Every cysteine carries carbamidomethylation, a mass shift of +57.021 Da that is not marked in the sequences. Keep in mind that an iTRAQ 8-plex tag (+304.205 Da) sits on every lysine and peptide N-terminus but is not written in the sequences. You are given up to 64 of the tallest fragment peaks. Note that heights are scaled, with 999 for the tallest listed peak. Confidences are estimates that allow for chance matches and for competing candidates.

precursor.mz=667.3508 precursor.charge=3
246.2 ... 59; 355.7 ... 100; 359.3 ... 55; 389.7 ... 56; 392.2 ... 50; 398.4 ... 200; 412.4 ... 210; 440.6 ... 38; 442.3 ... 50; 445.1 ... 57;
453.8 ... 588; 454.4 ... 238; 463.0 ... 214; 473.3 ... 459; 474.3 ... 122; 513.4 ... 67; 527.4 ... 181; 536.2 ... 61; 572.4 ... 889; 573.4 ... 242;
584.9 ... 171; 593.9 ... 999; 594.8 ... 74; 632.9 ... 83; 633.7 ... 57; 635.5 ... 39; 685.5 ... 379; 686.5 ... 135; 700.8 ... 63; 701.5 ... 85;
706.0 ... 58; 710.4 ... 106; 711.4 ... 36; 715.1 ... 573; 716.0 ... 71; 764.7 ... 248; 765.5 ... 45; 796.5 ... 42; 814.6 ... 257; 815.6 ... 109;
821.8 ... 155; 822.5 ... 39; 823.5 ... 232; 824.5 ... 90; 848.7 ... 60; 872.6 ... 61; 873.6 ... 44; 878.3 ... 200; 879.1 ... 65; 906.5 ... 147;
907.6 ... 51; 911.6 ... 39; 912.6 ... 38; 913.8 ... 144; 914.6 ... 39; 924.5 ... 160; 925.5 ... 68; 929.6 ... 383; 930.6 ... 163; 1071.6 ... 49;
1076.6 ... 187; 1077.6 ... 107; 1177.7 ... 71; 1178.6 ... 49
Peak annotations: 246.2 is y2 +AR, 359.3 is y3 +I, 473.3 is y4 +N, 572.4 is y5 +V, 685.5 is y6 +I, 814.6 is y7 +E, 929.6 is y8 +D, 1076.6 is y9 +F, 1177.7 is y10 +T, 442.3 is b1 +H, 710.4 is b4 +N(-nh3)GN, 355.7 is b4(2+), 823.5 is b5 +I, 412.4 is b5(2+), 924.5 is b6 +T, 463.0 is b6(2+), 1071.6 is b7 +F, 593.9 is b8(2+) +D, 715.1 is b10(2+) +EI, 764.7 is b11(2+) +V, 821.8 is b12(2+) +N, 878.3 is b13(2+) +I, 913.8 is b14(2+) +A, 796.5 is y7-18, 906.5 is b6-18, 527.4 is b7-18(2+), 584.9 is b8-18(2+), 706.0 is b10-18(2+), 474.3 is y4 iso1, 573.4 is y5 iso1, 686.5 is y6 iso1, 711.4 is b4 iso1, 815.6 is y7 iso1, 824.5 is b5 iso1, 925.5 is b6 iso1, 930.6 is y8 iso1, 1077.6 is y9 iso1, 1178.6 is y10 iso1
Shortlist:
- HN(-nh3)GNITFDEIVNIAR (0.35)
- HNGN(-nh3)ITFDEIVNIAR (0.35)
Same sequence; the site is what is uncertain.
Precursor neutral mass: 1999.031 Da

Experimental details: Organism of origin: Rattus rattus. The sample: material: INS-1E insulinoma cells; strain: INS-1E. The sample was digested using trypsin. The instrument was LTQ Orbitrap Velos, and the fragmentation method was CID. Fragments were measured at unit resolution, so match them within 0.5 m/z.